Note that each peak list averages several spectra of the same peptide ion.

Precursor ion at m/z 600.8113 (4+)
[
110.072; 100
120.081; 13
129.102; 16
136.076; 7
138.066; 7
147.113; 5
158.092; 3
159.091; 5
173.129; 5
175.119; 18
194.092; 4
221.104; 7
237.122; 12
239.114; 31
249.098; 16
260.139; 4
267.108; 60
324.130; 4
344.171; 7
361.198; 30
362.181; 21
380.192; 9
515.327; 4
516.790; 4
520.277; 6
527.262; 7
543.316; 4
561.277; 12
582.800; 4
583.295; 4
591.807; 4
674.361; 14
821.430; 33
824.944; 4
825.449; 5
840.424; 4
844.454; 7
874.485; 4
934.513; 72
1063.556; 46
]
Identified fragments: 147.11 y1 +K; 520.28 y4 +PFE; 129.10 y1-H2O; 516.79 b10-H2O++; 324.13 int. GEH; 110.07 imm H; 120.08 imm F; 136.08 imm Y
Call: LGTTKVTYGEHVFDFGKPFEK
Certainty: 0.60

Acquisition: Organism: Escherichia coli. Fragmentation used: HCD.